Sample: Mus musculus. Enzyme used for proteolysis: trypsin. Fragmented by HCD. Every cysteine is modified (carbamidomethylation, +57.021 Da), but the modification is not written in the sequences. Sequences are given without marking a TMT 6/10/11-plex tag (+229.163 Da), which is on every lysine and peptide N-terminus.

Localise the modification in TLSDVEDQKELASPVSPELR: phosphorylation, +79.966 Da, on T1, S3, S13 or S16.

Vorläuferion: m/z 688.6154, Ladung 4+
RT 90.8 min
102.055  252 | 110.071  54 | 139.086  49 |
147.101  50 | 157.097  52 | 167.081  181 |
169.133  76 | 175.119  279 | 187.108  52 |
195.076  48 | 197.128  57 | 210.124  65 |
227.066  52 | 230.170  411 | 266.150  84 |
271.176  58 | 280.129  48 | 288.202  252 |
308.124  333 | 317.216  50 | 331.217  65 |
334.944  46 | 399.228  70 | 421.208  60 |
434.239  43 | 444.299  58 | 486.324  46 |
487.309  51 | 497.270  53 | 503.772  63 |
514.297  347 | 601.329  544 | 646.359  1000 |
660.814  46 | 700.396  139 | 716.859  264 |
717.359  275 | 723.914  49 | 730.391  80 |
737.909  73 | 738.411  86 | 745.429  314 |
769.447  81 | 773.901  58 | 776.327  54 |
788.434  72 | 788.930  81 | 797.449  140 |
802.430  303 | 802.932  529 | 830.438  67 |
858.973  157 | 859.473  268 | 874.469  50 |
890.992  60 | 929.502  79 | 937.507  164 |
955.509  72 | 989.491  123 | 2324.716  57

Answer: S13 (TLSDVEDQKELAS(+79.97)PVSPELR). S13 accounts for y5 at 601.329, y6 at 700.396 and y7 at 797.449, which S16 cannot do. There is a fit between b4 at 646.359, b5 at 745.429 and b10^2+ at 802.430 and S13, and none between b4 at 646.359, b5 at 745.429 and b10^2+ at 802.430 and S3. The site that agrees with b4 at 646.359, b5 at 745.429 and b10^2+ at 802.430 is S13 and not T1.

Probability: 90%
Peaks accounted for:
646.359,b4
601.329,y5
802.932,b10^2+ 13C
230.170,whole tag
514.297,y4
745.429,b5
802.430,b10^2+
175.119,y1
859.473,b11^2+ 13C
288.202,y2
102.055,imm(E)
937.507,y9-H3PO4
858.973,b11^2+
797.449,y7
700.396,y6
989.491,b7
738.411,b9^2+ 13C
730.391,int EDQK
169.133,int PV-CO
737.909,b9^2+
399.228,y7^2+
331.217,b1
444.299,b2
271.176,y2-NH3
197.128,int PV
497.270,y4-NH3
187.108,int VS
487.309,int KE
874.469,b6
486.324,int QK